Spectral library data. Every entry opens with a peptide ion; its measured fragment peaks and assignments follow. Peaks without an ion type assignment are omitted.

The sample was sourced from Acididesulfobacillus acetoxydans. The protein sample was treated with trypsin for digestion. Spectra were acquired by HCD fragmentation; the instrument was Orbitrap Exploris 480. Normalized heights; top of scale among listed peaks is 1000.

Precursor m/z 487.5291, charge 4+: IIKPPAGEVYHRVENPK
'129.103' '614' y(1)-18
'199.181' '232' a(2)
'226.156' '67' y(2)-18
'229.120' '36' internal-EV
'242.186' '45' internal-IK
'244.167' '93' y(2)
'440.247' '41' y(7)^2
'499.262' '165' y(13)^3
'521.778' '75' y(8)^2
'531.613' '1000' y(14)^3
'571.314' '85' y(9)^2
'574.312' '187' y(15)^3
'574.645' '224' y(15)^3+i
'664.343' '240' y(11)^2
'699.861' '131' y(12)^2
'739.384' '52' y(13)-18^2
'739.888' '65' y(13)-18^2+i
'748.391' '429' y(13)^2
'748.892' '432' y(13)^2+i
'787.910' '44' y(14)-18^2
'788.406' '52' y(14)-17^2
'796.917' '654' y(14)^2
ID confidence: 0.99

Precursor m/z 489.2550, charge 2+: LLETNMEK
'129.103' '397' y(1)-18
'130.087' '201' y(1)-17
'147.114' '392' y(1)
'199.181' '830' a(2)
'227.178' '180' b(2)
'480.249' '129' precursor-18^2
'622.288' '341' y(5)
'751.331' '1000' y(6)
'864.418' '486' y(7)
ID confidence: 0.99

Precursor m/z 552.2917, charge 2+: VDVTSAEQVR
'173.129' '57' internal-VT-28
'175.120' '75' y(1)
'183.114' '18' internal-VT-18
'187.109' '169' a(2)
'201.125' '78' internal-VT
'215.104' '397' b(2)
'274.189' '23' y(2)
'286.178' '23' a(3)
'298.141' '23' internal-DVT-18
'314.173' '90' b(3)
'316.152' '41' internal-DVT
'395.709' '25' y(7)^2
'397.210' '31' b(4)-18
'402.249' '65' y(3)
'415.221' '48' b(4)
'436.237' '26' y(8)-18^2
'493.755' '28' y(9)-18^2
'531.291' '131' y(4)
'602.329' '246' y(5)
'671.349' '17' y(6)-18
'689.361' '731' y(6)
'772.400' '34' y(7)-18
'790.409' '1000' y(7)
'871.472' '21' y(8)-18
'889.479' '341' y(8)
'1004.506' '280' y(9)
ID confidence: 0.99